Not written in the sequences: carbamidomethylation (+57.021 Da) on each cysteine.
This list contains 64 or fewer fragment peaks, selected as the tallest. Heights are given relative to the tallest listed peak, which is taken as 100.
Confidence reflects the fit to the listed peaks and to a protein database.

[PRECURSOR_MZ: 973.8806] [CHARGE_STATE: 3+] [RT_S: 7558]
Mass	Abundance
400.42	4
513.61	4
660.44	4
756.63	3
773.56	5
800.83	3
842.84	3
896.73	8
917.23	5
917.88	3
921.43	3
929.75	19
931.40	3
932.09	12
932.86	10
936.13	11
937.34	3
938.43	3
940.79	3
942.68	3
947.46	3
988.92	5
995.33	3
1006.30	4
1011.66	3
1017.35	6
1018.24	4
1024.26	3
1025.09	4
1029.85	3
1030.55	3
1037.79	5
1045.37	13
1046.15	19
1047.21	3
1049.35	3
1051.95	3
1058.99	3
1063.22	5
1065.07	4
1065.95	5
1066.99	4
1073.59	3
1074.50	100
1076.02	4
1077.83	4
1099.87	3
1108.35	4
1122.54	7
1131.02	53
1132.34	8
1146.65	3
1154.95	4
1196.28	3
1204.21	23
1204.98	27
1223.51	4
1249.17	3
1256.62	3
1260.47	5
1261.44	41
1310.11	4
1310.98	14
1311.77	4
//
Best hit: DGKVLFIGGGIANFTSPAVTFRAIARALG (prob. 90%)
Mods: none; Molecular formula: C134H215N37O36; Calculated mass: 2918.6130 Da; Bond coverage: 6 of 28; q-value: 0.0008; Protein match: Probable ATP-citrate synthase subunit 2 (SPAC22A12.16, O13907); Neutral mass: 2918.620 Da
What each peak is: 660.44 is b6 | 773.56 is b7 | 896.73 is y17^2+ | 929.75 is y28-18^3+ | 932.09 is y18^2+ | 1045.37 is y21^2+ | 1074.50 is y22^2+ | 1131.02 is y23^2+ | 1204.21 is y24^2+

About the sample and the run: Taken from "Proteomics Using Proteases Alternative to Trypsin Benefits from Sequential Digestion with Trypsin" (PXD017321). The sample under study is from Schizosaccharomyces pombe OY26. Sample details: strain: oy26; material: whole cell lysate; extract: in-gel digest with AspN. Digest: Asp-N. Spectra were acquired by CID fragmentation; the instrument was LTQ Orbitrap Elite. Low-resolution MS/MS; allow 0.5 m/z on fragment masses.